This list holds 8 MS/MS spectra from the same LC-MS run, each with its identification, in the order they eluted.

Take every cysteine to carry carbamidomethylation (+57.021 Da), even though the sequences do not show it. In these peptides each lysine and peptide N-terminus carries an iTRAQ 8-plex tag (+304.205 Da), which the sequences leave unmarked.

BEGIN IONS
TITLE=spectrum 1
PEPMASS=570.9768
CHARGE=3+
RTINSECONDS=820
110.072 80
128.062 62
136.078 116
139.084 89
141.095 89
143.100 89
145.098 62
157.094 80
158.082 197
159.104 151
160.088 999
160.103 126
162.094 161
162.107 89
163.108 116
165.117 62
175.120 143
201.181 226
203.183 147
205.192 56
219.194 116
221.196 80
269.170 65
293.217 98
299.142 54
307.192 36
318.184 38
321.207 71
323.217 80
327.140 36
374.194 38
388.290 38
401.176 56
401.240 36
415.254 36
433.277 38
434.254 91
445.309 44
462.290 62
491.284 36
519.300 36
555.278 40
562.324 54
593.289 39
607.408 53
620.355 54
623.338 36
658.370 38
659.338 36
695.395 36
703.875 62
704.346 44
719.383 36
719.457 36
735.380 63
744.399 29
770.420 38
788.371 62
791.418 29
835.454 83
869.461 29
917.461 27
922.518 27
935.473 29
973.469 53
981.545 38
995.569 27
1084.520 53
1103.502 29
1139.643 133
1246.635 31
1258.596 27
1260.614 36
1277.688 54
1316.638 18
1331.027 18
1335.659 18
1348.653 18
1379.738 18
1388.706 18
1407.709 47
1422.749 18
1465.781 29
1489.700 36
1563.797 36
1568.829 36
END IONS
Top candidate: EGKTDYYAR
Est. probability: 0.90
Other possibilities: none found
Taxon: Mus musculus
Peak labels:
imm. Y: 136.078
y1: 175.120
b1: 434.254
b3++: 462.290
b2: 491.284
y6: 788.371
b5: 1139.643
y8: 1277.688
b7: 1465.781

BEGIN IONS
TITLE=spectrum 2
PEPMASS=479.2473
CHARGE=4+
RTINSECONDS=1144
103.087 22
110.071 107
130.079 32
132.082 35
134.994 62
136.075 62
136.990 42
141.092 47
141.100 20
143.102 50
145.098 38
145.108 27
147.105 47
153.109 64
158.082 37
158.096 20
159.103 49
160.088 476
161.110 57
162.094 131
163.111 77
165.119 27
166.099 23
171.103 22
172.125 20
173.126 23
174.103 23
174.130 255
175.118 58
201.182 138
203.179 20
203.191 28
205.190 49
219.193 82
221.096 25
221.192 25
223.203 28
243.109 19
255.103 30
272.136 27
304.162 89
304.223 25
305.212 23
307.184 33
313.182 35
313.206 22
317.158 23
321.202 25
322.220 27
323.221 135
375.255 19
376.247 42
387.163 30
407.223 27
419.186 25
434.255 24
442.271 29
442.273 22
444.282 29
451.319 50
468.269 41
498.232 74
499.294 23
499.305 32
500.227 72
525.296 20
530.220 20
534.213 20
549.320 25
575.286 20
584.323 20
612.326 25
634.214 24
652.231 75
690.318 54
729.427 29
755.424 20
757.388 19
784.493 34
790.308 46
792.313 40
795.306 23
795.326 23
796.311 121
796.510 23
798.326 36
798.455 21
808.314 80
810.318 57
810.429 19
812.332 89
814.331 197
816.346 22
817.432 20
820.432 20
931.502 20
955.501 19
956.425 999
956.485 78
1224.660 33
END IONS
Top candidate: YGSIIDRDDRDER
Est. probability: 0.90
Other possibilities: none found
Taxon: Mus musculus
Peak labels:
imm. Y: 136.075
y1: 175.118
y2: 304.162
whole tag: 305.212
y3: 419.186
b1: 468.269
b2: 525.296
y8-NH3++: 530.220
y4: 575.286
b3: 612.326
y5: 690.318
b8: 1224.660

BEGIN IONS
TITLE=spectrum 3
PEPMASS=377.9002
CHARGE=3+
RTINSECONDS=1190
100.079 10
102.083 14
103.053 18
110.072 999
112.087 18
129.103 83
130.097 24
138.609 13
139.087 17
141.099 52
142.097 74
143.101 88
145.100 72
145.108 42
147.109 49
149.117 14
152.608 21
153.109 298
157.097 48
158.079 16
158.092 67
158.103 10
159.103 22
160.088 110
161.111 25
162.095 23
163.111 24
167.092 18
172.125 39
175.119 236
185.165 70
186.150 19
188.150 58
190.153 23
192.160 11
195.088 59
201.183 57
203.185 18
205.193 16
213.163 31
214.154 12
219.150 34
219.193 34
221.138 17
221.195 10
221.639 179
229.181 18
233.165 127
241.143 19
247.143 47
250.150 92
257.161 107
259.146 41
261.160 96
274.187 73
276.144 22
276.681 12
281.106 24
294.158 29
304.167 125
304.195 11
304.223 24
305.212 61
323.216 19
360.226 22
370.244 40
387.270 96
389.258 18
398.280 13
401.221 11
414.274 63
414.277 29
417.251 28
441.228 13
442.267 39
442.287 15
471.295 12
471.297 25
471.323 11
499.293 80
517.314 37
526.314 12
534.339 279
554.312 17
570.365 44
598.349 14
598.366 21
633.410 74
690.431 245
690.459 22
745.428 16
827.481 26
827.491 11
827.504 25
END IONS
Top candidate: HGVFLVR
Est. probability: 0.99
Other possibilities: none found
Peak labels:
imm. H: 110.072
imm. R-NH3: 112.087
internal GV-CO: 129.103
internal GV: 157.097
y1-NH3: 158.092
y1: 175.119
internal VF-CO: 219.150
b1++: 221.639
internal FL-CO: 233.165
b2-H2O++: 241.143
internal VF: 247.143
b2++: 250.150
y2-NH3: 257.161
internal FL: 261.160
y2: 274.187
internal GVF: 304.167
whole tag: 305.212
internal VFL: 360.226
y3-NH3: 370.244
y3: 387.270
a1: 414.277
internal GVFL: 417.251
b1: 442.267
a2: 471.297
b2: 499.293
y4-NH3: 517.314
y4: 534.339
a3: 570.365
b3: 598.366
y5: 633.410
y6: 690.431
b4: 745.428

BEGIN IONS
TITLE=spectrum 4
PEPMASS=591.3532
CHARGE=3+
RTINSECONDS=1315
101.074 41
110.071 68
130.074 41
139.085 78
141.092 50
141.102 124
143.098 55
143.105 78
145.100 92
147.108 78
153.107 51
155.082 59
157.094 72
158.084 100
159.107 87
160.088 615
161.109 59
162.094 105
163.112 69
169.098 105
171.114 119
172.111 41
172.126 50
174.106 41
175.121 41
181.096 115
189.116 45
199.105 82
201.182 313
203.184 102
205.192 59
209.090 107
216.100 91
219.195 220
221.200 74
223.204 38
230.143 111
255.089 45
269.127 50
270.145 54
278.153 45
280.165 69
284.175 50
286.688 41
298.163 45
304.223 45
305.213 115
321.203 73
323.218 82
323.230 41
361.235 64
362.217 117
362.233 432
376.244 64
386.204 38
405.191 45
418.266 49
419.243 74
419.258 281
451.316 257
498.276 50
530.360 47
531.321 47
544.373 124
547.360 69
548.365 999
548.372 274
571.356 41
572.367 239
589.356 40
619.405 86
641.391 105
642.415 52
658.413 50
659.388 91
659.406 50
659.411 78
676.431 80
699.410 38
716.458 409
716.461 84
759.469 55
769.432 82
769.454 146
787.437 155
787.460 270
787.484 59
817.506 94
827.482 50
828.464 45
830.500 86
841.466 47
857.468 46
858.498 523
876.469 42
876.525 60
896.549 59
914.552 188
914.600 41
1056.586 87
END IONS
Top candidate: GPLSQAPTPAPK
Est. probability: 0.99
Other possibilities: none found
Taxon: Mus musculus
Peak labels:
internal APT: 270.145
whole tag: 305.213
b1: 362.233
y1: 451.316
y2-H2O: 530.360
a3: 544.373
y2: 548.372
b3: 572.367
y3: 619.405
b4-H2O: 641.391
b4: 659.406
y4: 716.461
a5: 759.469
b5-H2O: 769.454
b5: 787.460
y5: 817.506
a6: 830.500
b6-NH3: 841.466
b6: 858.498
y6-H2O: 896.549
y6: 914.552
b8: 1056.586

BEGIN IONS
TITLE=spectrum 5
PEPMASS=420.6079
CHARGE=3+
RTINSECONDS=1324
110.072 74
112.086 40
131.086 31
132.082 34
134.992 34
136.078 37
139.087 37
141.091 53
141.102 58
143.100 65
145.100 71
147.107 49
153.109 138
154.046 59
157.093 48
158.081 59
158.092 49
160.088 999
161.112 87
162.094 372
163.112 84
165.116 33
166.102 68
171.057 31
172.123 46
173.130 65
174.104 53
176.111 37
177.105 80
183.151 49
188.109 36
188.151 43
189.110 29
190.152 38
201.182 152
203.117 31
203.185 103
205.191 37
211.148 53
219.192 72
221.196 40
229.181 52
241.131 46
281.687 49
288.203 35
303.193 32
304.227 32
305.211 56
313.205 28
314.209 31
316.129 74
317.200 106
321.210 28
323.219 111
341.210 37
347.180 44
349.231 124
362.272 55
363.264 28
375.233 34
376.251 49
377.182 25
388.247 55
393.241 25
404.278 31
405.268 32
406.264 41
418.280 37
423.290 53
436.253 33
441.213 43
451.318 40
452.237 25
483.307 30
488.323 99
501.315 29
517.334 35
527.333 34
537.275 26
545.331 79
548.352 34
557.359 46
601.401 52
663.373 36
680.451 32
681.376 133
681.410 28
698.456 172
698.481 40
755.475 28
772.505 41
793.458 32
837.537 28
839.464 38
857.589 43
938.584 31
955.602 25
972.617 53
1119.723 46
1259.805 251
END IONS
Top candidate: TRPLLSIR
Est. probability: 0.90
Other possibilities: none found
Taxon: Mus musculus
Peak labels:
imm. R-NH3: 112.086
y1-NH3: 158.092
b2++: 281.687
y2: 288.203
whole tag: 305.211
b3-H2O++: 321.210
y3: 375.233
b1: 406.264
y4: 488.323
b2-NH3: 545.331
y5: 601.401
y6-H2O: 680.451
y6: 698.456
b4-NH3: 755.475
b4: 772.505
y7-NH3: 837.537
b6-NH3: 955.602
b6: 972.617
precursor: 1259.805

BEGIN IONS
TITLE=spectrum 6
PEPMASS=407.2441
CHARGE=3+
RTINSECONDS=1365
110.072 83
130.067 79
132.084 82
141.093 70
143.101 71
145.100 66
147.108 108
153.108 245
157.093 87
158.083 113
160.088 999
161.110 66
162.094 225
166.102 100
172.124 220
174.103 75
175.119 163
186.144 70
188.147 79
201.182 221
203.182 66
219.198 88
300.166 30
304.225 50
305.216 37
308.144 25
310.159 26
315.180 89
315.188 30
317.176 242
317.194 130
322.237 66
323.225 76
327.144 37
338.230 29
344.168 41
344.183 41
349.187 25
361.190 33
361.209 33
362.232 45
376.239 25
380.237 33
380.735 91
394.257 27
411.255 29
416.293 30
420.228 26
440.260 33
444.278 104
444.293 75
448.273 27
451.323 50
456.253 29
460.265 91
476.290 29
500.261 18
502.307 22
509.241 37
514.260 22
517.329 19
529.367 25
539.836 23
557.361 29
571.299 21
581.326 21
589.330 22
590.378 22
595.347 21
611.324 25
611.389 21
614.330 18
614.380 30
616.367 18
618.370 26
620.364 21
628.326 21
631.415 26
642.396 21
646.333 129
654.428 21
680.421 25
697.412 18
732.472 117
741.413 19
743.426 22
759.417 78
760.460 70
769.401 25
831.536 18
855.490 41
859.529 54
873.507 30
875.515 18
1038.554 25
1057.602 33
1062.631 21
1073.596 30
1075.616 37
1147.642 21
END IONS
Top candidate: RLGEVWR
Est. probability: 0.90
Other possibilities: none found
Taxon: Mus musculus
Peak labels:
y1: 175.119
y2-NH3: 344.168
b4++: 380.735
y3: 460.265
y4-H2O: 571.299
y5-H2O: 628.326
b3: 631.415
y5: 646.333
y6-H2O: 741.413
b4-NH3: 743.426
y6: 759.417
b4: 760.460
a5: 831.536
b5: 859.529

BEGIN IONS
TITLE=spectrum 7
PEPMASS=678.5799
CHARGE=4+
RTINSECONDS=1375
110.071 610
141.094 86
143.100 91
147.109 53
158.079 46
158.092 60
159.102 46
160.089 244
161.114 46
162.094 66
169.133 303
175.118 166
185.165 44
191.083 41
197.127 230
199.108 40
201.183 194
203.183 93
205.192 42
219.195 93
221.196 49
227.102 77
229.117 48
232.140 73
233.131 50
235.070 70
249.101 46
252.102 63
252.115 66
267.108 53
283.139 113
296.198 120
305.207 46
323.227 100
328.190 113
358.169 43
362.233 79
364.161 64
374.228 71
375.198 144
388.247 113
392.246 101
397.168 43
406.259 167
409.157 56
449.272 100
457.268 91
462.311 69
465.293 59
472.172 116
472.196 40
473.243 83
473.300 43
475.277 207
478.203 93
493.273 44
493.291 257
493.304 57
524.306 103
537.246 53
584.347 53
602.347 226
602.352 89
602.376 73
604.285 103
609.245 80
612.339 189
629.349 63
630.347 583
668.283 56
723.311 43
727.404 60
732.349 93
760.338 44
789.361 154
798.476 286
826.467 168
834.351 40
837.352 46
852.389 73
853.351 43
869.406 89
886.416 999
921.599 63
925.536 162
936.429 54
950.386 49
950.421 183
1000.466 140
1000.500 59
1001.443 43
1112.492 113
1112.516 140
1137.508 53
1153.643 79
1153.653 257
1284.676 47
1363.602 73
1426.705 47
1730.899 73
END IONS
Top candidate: TSHPVVIDMPEHNPGQMGGTM[+15.9949]R
Est. probability: 0.85
Other possibilities: TSHPVVIDMPEHNPGQM[+15.9949]GGTMR 0.10
Taxon: Mus musculus
Peak labels for the first candidate:
imm. H: 110.071
y1-NH3: 158.092
y1: 175.118
internal PGQ: 283.139
internal PVV: 296.198
internal PEH: 364.161
b1: 406.259
a2: 465.293
y5-CH4SO: 473.243
b2-H2O: 475.277
internal PEHN: 478.203
b2: 493.291
internal PVVID: 524.306
y5: 537.246
a3: 602.352
y6-CH4SO: 604.285
b3-H2O: 612.339
b3: 630.347
y6: 668.283
b4: 727.404
y8-CH4SO: 789.361
a5: 798.476
b5: 826.467
y15++: 837.352
y8: 853.351
y9-CH4SO: 886.416
b6: 925.536
y9: 950.421
y10-CH4SO: 1000.466
b8: 1153.653
b9: 1284.676

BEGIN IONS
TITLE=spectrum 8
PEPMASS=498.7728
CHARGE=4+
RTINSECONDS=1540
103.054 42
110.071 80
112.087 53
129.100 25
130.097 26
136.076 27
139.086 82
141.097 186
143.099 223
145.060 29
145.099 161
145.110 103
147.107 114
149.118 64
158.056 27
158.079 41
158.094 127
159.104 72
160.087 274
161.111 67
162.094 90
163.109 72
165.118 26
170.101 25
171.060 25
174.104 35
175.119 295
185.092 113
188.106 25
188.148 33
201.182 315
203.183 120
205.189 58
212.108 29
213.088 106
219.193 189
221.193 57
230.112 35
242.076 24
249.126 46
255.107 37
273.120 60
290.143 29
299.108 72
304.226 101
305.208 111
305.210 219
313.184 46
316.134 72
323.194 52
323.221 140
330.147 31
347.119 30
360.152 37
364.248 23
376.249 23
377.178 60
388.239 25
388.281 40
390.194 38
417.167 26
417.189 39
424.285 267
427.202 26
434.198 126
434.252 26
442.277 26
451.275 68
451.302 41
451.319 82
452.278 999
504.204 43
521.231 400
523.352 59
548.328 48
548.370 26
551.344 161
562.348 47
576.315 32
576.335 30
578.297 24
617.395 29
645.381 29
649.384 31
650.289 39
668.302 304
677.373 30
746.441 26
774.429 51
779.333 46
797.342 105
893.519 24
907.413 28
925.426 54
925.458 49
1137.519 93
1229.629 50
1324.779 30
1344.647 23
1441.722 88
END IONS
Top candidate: FVPDKEFSGSDR
Est. probability: 0.99
Other possibilities: none found
Taxon: Mus musculus
Peak labels:
imm. R-NH3: 112.087
y1-NH3: 158.094
y1: 175.119
y2-NH3: 273.120
y2: 290.143
whole tag: 305.210
internal SGSD: 347.119
y3-NH3: 360.152
y3: 377.178
y4-NH3: 417.167
a1: 424.285
y4: 434.198
b1: 452.278
y5-NH3: 504.204
y5: 521.231
a2: 523.352
b2: 551.344
y6-H2O: 650.289
y6: 668.302
internal DKE: 677.373
internal PDKE: 774.429
y7-H2O: 779.333
y7: 797.342
y8: 1229.629
b6: 1324.779
y9: 1344.647
y10: 1441.722

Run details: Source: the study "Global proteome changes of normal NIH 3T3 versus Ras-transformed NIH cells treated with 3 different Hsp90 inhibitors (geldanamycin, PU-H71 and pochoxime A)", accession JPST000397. Sample origin: Mus musculus. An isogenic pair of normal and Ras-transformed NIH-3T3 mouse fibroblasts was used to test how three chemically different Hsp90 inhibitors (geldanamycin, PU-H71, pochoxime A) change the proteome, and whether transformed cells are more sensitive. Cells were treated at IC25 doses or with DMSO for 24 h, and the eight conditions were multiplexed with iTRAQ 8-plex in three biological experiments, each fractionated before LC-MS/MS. Protease used: trypsin. Instrument | TripleTOF 5600.